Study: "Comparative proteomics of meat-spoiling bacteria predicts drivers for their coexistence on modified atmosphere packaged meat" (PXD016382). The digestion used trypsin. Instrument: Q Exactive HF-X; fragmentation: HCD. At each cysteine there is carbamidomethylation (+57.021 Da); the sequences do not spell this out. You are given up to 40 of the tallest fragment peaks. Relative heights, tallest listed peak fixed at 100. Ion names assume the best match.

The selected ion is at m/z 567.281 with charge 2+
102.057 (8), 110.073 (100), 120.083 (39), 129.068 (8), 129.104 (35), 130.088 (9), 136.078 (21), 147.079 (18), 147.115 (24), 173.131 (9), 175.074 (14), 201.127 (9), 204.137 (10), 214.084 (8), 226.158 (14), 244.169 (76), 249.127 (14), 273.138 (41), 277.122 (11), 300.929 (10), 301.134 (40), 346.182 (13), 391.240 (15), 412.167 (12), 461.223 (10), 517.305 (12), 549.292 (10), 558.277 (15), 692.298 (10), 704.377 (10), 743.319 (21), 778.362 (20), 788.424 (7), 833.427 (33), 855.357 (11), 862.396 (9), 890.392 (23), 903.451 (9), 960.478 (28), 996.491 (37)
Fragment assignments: y1 at 147.115, y2 at 244.169, y3 at 391.240, y6 at 704.377, y7 at 833.427, y8 at 996.491, b2 at 301.134, b6 at 743.319, b7 at 890.392, y1-H2O at 129.104, y1-NH3 at 130.088, y2-H2O at 226.158, b3-H2O at 412.167, a2 at 273.138, a7 at 862.396, p-H2O^2+ at 558.277, int(QGQF) at 461.223, immonium E at 102.057, immonium H at 110.073, immonium F at 120.083, immonium Y at 136.078
Sequence: HYEQGQFPK
P(correct): 0.99
Modified residues: none; Molecular formula: C52H72N14O15; Theoretical neutral mass: 1132.5302 Da; Backbone bonds with an ion: 6 of 8; Order not fixed by the main ion series: Q4-Q6
Apparently also in the isolation window: SSGDGDVVEAAK (2+), giving b2 at 175.074, y5 at 517.305, y8 at 788.424, y9 at 903.451, y10 at 960.478